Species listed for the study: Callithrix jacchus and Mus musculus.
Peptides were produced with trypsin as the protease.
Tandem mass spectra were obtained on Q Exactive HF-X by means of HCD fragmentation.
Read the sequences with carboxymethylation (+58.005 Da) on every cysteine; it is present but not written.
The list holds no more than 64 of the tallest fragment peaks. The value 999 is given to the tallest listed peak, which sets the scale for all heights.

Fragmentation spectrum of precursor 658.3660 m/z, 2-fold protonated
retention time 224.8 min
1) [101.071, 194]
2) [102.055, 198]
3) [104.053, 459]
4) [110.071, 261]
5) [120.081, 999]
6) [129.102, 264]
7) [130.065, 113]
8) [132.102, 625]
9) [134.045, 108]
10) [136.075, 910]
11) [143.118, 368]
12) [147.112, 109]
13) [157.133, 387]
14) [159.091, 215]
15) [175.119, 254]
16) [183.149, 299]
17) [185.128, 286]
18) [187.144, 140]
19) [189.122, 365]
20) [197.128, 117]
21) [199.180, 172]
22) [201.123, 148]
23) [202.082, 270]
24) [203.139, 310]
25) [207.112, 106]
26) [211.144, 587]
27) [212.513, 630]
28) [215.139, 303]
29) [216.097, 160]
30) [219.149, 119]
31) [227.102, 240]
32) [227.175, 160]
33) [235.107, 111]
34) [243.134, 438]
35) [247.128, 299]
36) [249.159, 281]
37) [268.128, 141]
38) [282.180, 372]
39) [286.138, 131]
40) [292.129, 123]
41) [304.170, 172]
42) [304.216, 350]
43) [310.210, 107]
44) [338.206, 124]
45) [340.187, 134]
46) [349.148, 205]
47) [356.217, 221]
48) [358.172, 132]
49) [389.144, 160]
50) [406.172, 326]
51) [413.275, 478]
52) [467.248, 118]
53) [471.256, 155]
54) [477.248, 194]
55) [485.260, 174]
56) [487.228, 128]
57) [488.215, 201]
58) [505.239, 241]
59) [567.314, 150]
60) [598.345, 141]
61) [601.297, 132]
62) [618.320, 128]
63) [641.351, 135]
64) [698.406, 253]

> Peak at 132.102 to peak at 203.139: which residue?
A gap of 71.037 fits alanine (A), residue mass 71.037.

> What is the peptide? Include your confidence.
NSFGVIPSTPLAI (confidence 0.99)

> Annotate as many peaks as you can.
  120.081 imm F
  132.102 y1
  185.128 y2-H2O
  202.082 b2
  203.139 y2
  268.128 int(PST-H2O)
  282.180 int(PLA)
  286.138 int(PST)
  292.129 int(SFG)
  310.210 int(VIP)
  349.148 b3
  389.144 b4-NH3
  406.172 b4
  413.275 y4
  477.248 a5
  487.228 b5-H2O
  488.215 b5-NH3
  505.239 b5
  567.314 int(PSTPLA)
  601.297 b6-NH3
  618.320 b6
  698.406 y7

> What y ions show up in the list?
y1, y2, y4 and y7.

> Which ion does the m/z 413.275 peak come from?
Ion y4 is the peak at m/z 413.275: the last 4 residues (PLAI), charge 1+.

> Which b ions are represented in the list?
b2, b3, b4, b5 and b6.

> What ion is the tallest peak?
The peak at m/z 120.081 belongs to imm F, i.e. the immonium ion of phenylalanine.